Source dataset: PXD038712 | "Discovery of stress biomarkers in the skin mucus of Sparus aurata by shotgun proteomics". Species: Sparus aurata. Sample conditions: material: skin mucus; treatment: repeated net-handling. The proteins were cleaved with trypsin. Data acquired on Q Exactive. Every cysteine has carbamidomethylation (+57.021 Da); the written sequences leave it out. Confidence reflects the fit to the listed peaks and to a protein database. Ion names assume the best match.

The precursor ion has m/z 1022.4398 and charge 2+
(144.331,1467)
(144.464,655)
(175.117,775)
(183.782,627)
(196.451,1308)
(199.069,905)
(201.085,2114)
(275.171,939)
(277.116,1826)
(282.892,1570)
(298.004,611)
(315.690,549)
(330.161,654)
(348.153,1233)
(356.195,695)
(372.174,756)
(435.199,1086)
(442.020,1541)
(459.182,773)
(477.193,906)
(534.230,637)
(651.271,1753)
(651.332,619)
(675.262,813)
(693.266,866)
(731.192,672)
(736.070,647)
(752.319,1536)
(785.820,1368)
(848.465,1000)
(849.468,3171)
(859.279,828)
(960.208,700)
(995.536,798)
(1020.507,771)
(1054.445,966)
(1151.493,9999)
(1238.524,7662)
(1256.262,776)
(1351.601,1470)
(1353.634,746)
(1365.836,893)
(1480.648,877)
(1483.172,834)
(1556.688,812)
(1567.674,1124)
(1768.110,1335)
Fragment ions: 275.17 y2 +QK; 435.20 y3 +C; 651.27 y5 +SE; 752.32 y6 +T; 1054.45 y9 +SSQ; 1151.49 y10 +P; 1238.52 y11 +S; 1351.60 y12 +L; 1567.67 y14 +SE; 201.09 b2 +EA; 348.15 b3 +F; 477.19 b4 +E; 693.27 b6 +SE; 1480.65 b14; 459.18 b4-H2O; 675.26 b6-H2O; 277.12 internal FE; 330.16 internal SEL
Candidate: EAFESELSPSSQTSECQK
Posterior probability: 99%
Lower-ranked matches: none close
Elemental formula: C83H130N22O36S; Calculated mass: 2042.8739 Da; Intensity explained: 57%; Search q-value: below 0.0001; From protein: Si:ch211-113e8.9 (LOC115597376, A0A671XKZ5); Observed mass: 2042.865 Da; Stretches of unproven order: E1-A2, S5-E6, S10-Q12, Q17-K18